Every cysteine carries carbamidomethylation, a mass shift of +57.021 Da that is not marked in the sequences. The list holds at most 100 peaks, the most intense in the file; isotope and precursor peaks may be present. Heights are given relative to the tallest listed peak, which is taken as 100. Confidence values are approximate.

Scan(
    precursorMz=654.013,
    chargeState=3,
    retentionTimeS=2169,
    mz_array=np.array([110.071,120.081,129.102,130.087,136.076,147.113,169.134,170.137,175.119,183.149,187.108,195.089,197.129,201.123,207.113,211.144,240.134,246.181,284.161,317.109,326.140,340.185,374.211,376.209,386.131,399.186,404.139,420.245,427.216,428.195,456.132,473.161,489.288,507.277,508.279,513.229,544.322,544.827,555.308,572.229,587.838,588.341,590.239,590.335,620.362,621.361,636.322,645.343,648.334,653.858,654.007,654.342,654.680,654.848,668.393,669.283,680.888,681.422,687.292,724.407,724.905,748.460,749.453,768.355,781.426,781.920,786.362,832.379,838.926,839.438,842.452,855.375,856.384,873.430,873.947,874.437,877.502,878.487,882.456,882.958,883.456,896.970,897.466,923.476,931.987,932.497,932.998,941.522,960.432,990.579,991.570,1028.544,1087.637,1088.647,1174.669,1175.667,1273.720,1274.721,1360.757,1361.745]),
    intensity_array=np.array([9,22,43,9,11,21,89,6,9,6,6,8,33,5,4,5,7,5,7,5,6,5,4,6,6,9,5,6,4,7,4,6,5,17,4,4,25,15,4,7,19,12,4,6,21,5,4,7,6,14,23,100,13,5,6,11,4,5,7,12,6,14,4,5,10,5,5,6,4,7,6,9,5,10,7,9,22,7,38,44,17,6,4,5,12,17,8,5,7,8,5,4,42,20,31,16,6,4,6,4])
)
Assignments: 169.134 a2; 882.958 y17++ 13C; 129.102 y1-H2O; 1087.637 y10; 882.456 y17++; 197.129 b2; 1174.669 y11; 544.322 y10++; 877.502 y8; 147.113 y1; 620.362 y6; 1088.647 y10 13C; 587.838 y11++; 507.277 y5; 883.456 y17++ 13C2; 932.497 y18++ 13C; 1175.667 y11 13C; 544.827 y10++ 13C; 748.460 y7; 588.341 y11++ 13C; 931.987 y18++; 724.407 y14++; 669.283 b7-H2O; 781.426 y15++; 130.087 y1-NH3; 399.186 b4; 990.579 y9; 932.998 y18++ 13C2; 284.161 b3; 873.947 y17-NH3++; 687.292 b7; 187.108 int. VS; 648.334 p-NH3+++; 420.245 y4; 1360.757 y13; 170.137 a2 13C; 183.149 int. PL-CO; 724.905 y14++ 13C; 786.362 b8; 404.139 int. SDNS; 211.144 int. PL; 621.361 y6 13C; 246.181 y2; 923.476 y18-NH3++; 340.185 int. PLE; 317.109 int. SDN; 768.355 b8-H2O; 201.123 int. IS; 513.229 b5; 680.888 y13++; 427.216 int. SPLE; 508.279 y5 13C
Sequence: PVSDNSSVSPLEKISSSVK (99%)
Formula: C83H142N22O32
Monoisotopic mass: 1959.0161 Da
Share of listed intensity explained: 64%
Observed mass: 1959.017 Da

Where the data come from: Sample details: run type: standard. Frag. method: HCD. Material: synthetic peptides.